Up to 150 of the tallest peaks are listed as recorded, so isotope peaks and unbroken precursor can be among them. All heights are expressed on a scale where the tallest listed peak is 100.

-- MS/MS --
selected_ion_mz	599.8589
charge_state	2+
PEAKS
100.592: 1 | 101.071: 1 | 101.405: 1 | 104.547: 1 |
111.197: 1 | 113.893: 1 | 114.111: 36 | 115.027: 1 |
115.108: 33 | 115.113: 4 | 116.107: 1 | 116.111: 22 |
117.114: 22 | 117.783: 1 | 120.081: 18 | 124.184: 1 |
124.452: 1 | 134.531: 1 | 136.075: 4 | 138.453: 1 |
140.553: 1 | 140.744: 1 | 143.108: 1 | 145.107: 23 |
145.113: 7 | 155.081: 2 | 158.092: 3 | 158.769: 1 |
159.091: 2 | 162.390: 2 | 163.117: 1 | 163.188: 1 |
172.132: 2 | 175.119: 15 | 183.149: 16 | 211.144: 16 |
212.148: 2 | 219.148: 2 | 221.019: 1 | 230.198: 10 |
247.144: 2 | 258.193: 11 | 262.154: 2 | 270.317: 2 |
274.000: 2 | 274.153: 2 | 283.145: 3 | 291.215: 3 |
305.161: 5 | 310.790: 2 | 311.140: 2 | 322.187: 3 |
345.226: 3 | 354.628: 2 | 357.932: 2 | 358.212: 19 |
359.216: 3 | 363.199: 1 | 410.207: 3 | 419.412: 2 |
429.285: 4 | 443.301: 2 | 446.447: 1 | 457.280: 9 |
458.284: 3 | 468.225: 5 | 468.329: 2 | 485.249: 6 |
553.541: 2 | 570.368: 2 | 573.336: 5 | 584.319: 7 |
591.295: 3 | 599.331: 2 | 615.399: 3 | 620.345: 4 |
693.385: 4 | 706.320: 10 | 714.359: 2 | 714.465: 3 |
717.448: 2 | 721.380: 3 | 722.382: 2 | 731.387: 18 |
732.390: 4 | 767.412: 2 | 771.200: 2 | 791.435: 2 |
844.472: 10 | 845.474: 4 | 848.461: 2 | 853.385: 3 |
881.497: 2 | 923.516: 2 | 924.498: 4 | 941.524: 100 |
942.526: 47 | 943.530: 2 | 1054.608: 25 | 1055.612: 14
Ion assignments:
175.12  y1 +R
322.19  y2 +F
485.25  y3 +Y
584.32  y4 +V
731.39  y5 +F
844.47  y6 +I
941.52  y7 +P
258.19  b1 +[+144.1021]-L
468.33  b3 +PI
615.40  b4 +F
714.47  b5 +V
158.09  y1-NH3
305.16  y2-NH3
468.23  y3-NH3
714.36  y5-NH3
924.50  y7-NH3
230.20  a1
183.15  int(PI-CO)
211.14  int(PI)
219.15  int(FV-CO)
247.14  int(FV)
283.15  int(YF-CO)
311.14  int(YF)
358.21  int(PIF)
410.21  int(FVY)
457.28  int(PIFV)
620.35  int(PIFVY)
767.41  int(PIFVYF)
120.08  imm(F)
136.08  imm(Y)
114.11  reporter
115.11  reporter
115.11  reporter
116.11  reporter
116.11  reporter
117.11  reporter
212.15  int(PI) 13C
359.22  int(PIF) 13C
458.28  int(PIFV) 13C
732.39  y5 13C
845.47  y6 13C
942.53  y7 13C
943.53  y7 13C2
Best match: [+144.1021]-LPIFVYFR 99%
Modified residues: an iTRAQ 4-plex tag on the N-terminus; Elemental formula: C59[13C]3H91N12[15N]O11; Calculated monoisotopic mass: 1197.7032 Da; Error: +0.0 ppm; Measured neutral mass: 1197.703 Da; Order not fixed by the main ion series: none

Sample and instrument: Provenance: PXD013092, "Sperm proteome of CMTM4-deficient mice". The sample under study is from Mus musculus. Experimental condition: material: sperm; itraq mix: Cmtm4 knockout and wild type. Proteins were cut into peptides with trypsin. The mass spectrometer was Q Exactive.